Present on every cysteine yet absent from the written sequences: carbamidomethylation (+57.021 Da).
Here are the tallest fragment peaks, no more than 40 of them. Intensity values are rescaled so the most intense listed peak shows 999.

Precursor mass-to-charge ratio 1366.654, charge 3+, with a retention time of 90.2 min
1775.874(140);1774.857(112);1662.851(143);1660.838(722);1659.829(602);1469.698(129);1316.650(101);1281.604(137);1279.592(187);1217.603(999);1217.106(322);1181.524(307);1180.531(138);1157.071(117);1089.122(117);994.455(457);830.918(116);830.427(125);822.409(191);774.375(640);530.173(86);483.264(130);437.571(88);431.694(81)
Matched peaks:
mz,ion
822.409,y6
994.455,y8
1180.531,y10
1279.592,y11
1659.829,y15
830.427,y15^2
1774.857,y16
1217.106,y22^2
1316.650,y24^2
1660.838,y15 iso1
1775.874,y16 iso1
Suggested sequence: TSVATNMAFEDELGAQPPLGFFDPLGLVADGDQEKFDR, 60% or another sequence or form, 40%

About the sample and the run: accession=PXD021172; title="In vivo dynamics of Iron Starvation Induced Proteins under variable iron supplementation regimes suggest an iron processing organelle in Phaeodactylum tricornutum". Organism(s): Phaeodactylum tricornutum. Recorded for this sample: material: cells. Digestion protease: trypsin. The experiment used Q Exactive Plus as its mass spectrometer.